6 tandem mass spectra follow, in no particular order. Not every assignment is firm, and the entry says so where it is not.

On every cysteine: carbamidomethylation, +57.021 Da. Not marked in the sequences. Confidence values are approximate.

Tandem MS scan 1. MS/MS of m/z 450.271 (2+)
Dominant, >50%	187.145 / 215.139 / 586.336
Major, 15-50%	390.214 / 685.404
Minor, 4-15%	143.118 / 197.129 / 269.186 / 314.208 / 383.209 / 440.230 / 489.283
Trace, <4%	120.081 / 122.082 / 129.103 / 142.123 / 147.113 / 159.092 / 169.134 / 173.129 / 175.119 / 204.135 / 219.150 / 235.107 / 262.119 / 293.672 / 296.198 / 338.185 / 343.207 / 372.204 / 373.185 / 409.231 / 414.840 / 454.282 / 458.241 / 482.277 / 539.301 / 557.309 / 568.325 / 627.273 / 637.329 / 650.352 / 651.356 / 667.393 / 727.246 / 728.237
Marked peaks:
187.145	a2+
586.336	y5+
215.139	b2+
685.404	y6+
390.214	y3+
314.208	b3+
383.209	int PVW
197.129	b2-H2O+
440.230	int PVWG
489.283	y4+
159.092	imm(W)
293.672	y5++
204.135	y2+
482.277	int VPVW
129.103	y1-H2O+
372.204	y3-H2O+
147.113	y1+
296.198	b3-H2O+
343.207	y6++
373.185	y3-NH3+
Match: TLVPVWGK - 0.99
Mods: none; Protein's organism: Homo sapiens

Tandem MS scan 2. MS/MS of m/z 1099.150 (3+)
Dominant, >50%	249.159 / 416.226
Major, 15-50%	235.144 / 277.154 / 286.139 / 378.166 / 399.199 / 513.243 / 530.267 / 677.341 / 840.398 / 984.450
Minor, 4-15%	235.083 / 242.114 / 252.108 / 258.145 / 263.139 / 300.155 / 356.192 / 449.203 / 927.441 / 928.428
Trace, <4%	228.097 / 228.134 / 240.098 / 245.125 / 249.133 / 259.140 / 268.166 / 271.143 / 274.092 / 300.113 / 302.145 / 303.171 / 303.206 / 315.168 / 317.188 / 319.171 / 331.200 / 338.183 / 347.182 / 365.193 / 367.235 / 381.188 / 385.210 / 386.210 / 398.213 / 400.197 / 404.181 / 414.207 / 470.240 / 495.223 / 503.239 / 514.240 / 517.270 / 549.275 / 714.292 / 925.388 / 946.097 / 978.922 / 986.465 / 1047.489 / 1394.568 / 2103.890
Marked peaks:
416.226	y4+
286.139	int VDA
530.267	y5+
399.199	y4-NH3+
378.166	b3+
840.398	y7+
235.144	a2+
984.450	y9+
513.243	y5-NH3+
677.341	y6+
449.203	b4+
252.108	int NH
927.441	y8+
242.114	int PGS
258.145	int AVS
263.139	b2+
319.171	y3+
398.213	y4-H2O+
228.134	int IN
302.145	y3-NH3+
245.125	b2-H2O+
365.193	int INH
315.168	int VSAG
385.210	int VDAV
Match: YVDAVINHM[+15.9949]CGNAVSAGTSSTCGSYFNPGSR - 0.90
Mods: oxidation on M9

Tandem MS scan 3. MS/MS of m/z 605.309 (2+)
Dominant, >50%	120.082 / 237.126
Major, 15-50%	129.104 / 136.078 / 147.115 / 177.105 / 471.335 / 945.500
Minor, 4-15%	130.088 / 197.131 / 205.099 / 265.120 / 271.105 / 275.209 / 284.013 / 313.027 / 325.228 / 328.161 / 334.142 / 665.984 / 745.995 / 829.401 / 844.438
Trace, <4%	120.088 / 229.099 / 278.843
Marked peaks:
237.126	a2+
945.500	y8+
129.104	y1-H2O+
471.335	y4+
136.078	imm(Y)
147.115	y1+
325.228	int PVK
265.120	b2+
130.088	y1-NH3+
844.438	y7+
197.131	int PV
275.209	y2+
Match: TYTDEEPVKK - 0.99
Mods: none; Protein's organism: Homo sapiens

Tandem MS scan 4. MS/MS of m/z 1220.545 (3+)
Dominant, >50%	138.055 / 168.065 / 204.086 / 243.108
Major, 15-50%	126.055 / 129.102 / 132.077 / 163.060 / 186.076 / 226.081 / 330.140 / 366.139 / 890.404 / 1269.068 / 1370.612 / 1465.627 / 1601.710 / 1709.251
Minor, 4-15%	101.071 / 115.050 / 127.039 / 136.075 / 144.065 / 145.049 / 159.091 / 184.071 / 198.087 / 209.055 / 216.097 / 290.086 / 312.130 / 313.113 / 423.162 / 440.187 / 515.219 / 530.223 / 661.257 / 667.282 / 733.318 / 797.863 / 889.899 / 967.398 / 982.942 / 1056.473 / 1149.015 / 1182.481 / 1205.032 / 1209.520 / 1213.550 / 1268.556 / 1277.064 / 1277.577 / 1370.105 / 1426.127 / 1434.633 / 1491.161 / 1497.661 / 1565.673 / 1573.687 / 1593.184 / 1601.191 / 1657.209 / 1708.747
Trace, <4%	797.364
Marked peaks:
243.108	b2+
226.081	b2-NH3+
890.404	y14++ isotope
1709.251	y27++ isotope
1465.627	y11+
1370.612	y21++ isotope
330.140	b3+
1269.068	y20-NH3++ isotope
1149.015	y18++
667.282	y5+
1277.577	y20++ isotope
982.942	y15++
440.187	b4-H2O+
312.130	b3-H2O+
733.318	y11++
797.863	y12++ isotope
889.899	y14++
967.398	y7+
1268.556	y20-NH3++
1056.473	y16++
1601.191	y25++
101.071	imm(Q)
136.075	imm(Y)
515.219	b5+
1370.105	y21++
1182.481	y9+
530.223	y4+
1277.064	y20++
661.257	b6-NH3+
1491.161	y23++
1708.747	y27++
313.113	b3-NH3+
159.091	imm(W)
797.364	y12++
Match: NQSQGYNQWQQGQFWGQKPWSQHYHQGYY with an M+1 precursor - 0.80

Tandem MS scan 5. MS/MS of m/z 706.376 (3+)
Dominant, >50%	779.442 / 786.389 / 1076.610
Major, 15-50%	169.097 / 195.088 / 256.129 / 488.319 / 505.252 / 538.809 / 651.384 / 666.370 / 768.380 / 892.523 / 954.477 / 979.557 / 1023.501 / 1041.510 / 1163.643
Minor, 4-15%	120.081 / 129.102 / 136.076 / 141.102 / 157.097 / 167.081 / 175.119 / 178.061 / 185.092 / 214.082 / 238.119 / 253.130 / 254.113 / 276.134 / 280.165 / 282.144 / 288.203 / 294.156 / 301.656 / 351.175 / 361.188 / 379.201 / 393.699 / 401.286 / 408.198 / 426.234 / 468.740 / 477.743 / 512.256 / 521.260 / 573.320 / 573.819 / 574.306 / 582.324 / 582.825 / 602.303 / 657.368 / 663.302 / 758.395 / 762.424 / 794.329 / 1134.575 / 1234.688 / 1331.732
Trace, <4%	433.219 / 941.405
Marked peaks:
1076.610	y9+
786.389	b9+
779.442	y6+
651.384	y5+
768.380	b9-H2O+
256.129	int SPA
1163.643	y10+
1041.510	b12+
488.319	y4+
538.809	y9++
195.088	b2+
979.557	y8+
892.523	y7+
169.097	int PA
505.252	b6+
954.477	b11+
1023.501	b12-H2O+
666.370	y12++
294.156	b3+
408.198	b5+
602.303	b7+
185.092	int PS
1331.732	y12+
288.203	y2+
141.102	int PA-CO
175.119	y1+
582.825	y10++ isotope
582.324	y10++
301.656	b7++
401.286	y3+
1234.688	y11+
238.119	int SPA-H2O
157.097	int VG
379.201	int PPPS
573.819	y10-H2O++ isotope
758.395	a9+
521.260	b12++
573.320	y10-H2O++
574.306	a7+
167.081	int PS-H2O
351.175	b4+
512.256	b12-H2O++
426.234	int PSIQ
657.368	y12-H2O++
253.130	b6++
477.743	b11++
468.740	b11-H2O++
393.699	b9++
136.076	imm(Y)
129.102	int VG-CO
282.144	int PPS
433.219	b10-H2O++
Match: GHVGGPPPSPASPSIQYSILR - 0.99
Mods: none; Protein's organism: Homo sapiens

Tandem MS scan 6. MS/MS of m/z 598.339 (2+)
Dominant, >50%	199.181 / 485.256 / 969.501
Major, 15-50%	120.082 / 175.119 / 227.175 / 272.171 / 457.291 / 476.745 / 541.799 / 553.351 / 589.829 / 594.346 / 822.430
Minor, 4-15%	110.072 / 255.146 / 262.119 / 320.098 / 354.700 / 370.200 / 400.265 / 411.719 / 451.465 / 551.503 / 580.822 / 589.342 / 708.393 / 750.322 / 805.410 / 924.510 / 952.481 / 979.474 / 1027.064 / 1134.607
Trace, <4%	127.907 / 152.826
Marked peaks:
969.501	y8+
485.256	y8++
199.181	a2+
272.171	y2+
457.291	y4+
822.430	y7+
120.082	imm(F)
589.829	precursor-NH3++
227.175	b2+
594.346	y5+
476.745	y8-NH3++
175.119	y1+
541.799	y9++
952.481	y8-NH3+
411.719	y7++
924.510	b8+
805.410	y7-NH3+
708.393	y6+
589.342	precursor-H2O++
110.072	imm(H)
354.700	y6++
370.200	b6++
400.265	y3+
255.146	y2-NH3+
262.119	int FN
Match: LIFNNHGKPR - 0.99
Mods: none; Protein's organism: Homo sapiens

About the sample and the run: The biological material was derived from Homo sapiens. The technique used to fragment the peptides was HCD.